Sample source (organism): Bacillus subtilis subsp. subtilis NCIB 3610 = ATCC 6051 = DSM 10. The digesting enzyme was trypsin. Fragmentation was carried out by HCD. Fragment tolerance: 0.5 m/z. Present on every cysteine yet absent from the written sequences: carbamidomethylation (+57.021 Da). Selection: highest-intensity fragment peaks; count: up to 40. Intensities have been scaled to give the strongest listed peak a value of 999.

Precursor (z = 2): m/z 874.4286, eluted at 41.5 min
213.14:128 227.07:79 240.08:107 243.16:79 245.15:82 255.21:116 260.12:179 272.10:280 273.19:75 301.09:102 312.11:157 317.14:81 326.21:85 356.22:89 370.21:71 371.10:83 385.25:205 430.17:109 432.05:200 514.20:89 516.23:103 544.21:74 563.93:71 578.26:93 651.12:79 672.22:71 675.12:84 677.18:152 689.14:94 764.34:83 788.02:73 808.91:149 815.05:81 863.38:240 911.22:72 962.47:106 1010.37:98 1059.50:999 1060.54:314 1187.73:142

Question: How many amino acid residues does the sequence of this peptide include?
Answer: It has 14 residues.

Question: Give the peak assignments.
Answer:
272.10	y2 +PR
385.25	y3 +L
514.20	y4 +E
677.18	y5 +Y
863.38	y6 +W
962.47	y7 +V
1059.50	y8 +P
808.91	y13²⁺
260.12	b2 +MK
317.14	b3 +G
432.05	b4 +D
689.14	b6 +EQ
243.16	b2-NH3
544.21	b5-NH3
672.22	b6-NH3
1060.54	y8 13C

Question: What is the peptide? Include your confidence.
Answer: MKGDEQPVWYELPR
Estimated confidence: firm, 99%

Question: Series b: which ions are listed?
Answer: b2, b3, b4 and b6.

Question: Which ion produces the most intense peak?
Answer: m/z 1059.50 = y8; the last 8 residues (PVWYELPR), charge 1+.

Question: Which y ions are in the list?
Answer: y2, y3, y4, y5, y6, y7, y8 and y13.

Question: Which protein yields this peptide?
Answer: Nitric oxide synthase oxygenase (nos, O34453), residues 176 to 189.